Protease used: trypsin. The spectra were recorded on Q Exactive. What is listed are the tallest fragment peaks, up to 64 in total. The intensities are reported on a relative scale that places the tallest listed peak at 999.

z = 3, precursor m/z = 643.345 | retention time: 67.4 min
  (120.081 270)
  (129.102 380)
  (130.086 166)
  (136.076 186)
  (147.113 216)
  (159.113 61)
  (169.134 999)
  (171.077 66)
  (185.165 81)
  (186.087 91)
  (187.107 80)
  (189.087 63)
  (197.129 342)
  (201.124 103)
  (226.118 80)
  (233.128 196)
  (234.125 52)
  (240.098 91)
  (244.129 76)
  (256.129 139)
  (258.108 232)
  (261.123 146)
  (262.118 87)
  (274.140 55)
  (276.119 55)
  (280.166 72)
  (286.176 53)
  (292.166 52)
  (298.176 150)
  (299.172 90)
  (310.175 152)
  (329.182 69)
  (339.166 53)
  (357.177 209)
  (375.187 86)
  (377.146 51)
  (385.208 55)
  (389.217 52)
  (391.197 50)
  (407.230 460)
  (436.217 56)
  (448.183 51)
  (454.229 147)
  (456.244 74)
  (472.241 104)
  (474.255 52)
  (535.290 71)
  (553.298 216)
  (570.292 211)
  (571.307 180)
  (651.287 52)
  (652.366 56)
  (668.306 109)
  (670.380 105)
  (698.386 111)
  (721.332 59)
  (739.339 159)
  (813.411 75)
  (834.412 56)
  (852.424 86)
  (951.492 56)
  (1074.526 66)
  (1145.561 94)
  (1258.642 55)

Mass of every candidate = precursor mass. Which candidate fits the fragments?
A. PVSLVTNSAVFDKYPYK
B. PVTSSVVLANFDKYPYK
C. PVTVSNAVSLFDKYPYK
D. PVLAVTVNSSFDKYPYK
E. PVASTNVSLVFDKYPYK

B: PVTSSVVLANFDKYPYK.

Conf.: 0.99
Fragment annotation: 147.11 y1, 310.18 y2, 407.23 y3, 570.29 y4, 698.39 y5, 813.41 y6, 1074.53 y8, 1145.56 y9, 1258.64 y10, 197.13 b2, 298.18 b3, 385.21 b4, 472.24 b5, 571.31 b6, 670.38 b7, 129.10 y1-18, 130.09 y1-17, 292.17 y2-18, 389.22 y3-18, 280.17 b3-18, 454.23 b5-18, 553.30 b6-18, 652.37 b7-18, 169.13 a2, 159.11 SV-28 internal, 171.08 TS-18 internal, 186.09 AN internal, 187.11 SV internal, 189.09 TS internal, 201.12 VT internal, 233.13 YP-28 internal, 234.13 NF-28 internal, 244.13 DK internal, 256.13 SSV-18 internal, 258.11 TSS-18 internal, 261.12 YP internal, 262.12 NF internal, 274.14 SSV internal, 276.12 TSS internal, 286.18 SVV internal, 299.17 LAN internal, 375.19 VTSS internal, 377.15 NFD internal, 391.20 FDK internal, 448.18 ANFD internal, 120.08 imm F, 136.08 imm Y